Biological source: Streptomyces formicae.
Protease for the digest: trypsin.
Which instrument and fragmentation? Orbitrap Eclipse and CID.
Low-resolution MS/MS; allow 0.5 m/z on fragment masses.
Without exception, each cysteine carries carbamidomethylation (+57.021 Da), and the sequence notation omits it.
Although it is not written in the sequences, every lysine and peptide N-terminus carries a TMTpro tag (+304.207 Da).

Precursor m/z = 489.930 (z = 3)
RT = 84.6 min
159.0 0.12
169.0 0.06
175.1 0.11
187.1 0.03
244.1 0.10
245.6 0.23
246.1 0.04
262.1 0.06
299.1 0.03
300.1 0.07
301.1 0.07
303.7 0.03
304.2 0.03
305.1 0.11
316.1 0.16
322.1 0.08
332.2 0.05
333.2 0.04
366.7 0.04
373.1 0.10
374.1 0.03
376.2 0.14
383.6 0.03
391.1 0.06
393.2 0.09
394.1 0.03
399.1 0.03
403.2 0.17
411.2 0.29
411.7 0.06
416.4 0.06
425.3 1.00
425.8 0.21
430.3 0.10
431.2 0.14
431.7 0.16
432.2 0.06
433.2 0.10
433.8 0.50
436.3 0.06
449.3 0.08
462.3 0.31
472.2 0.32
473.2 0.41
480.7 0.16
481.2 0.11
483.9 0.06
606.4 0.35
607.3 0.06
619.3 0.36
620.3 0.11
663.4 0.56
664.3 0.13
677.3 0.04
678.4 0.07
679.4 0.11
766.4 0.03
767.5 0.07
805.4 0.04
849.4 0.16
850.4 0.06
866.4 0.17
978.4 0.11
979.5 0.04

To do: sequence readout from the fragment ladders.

The neutral mass of the precursor (m/z 489.930, 3+) is 1466.768 Da.

Take water plus a proton (19.018) as the start and read the y series from the C-terminus:
y1 175.1: +156.1 = R
y2 322.1: +147.0 = F
y3 393.2: +71.1 = A
y5 619.3: +226.1 = a gap (could be E + P, or L/I + L/I, in either order)
y6 805.4: +186.1 = W
Taking the last y ion from MH+ leaves 662.4 = residues left unassigned

b series (read from the N-terminus; start 1.007, a proton):
b1 436.3: +435.3 = M with the terminal +304.21
b3 606.4: +170.1 = a gap (could be A + V, or G + L/I, in either order)
b4 663.4: +57.0 = G
b5 849.4: +186.0 = W
b6 978.4: +129.0 = E

Joining the ladders at b 978.4 and y 393.2: 97.2 = P

Result: M<170.1>GWEPAFR, incomplete where a mass is shown.

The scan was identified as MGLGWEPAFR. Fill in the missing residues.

GL weighs 170.106, for the gap of 170.1.
The peptide's calculated mass is 1466.766 Da.

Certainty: 0.99
Interpreted peaks: 175.1 is y1; 322.1 is y2; 393.2 is y3; 245.6 is y4^2; 619.3 is y5; 805.4 is y6; 403.2 is y6^2; 431.7 is y7^2; 436.3 is b1; 606.4 is b3; 663.4 is b4; 849.4 is b5; 425.3 is b5^2; 978.4 is b6; 304.2 is y2-H2O; 305.1 is y2-NH3; 376.2 is y3-NH3; 472.2 is y4-H2O; 473.2 is y4-NH3; 416.4 is b5-H2O^2; 159.0 is imm(W); 394.1 is y3 iso1; 607.3 is b3 iso1; 620.3 is y5 iso1; 664.3 is b4 iso1; 850.4 is b5 iso1; 979.5 is b6 iso1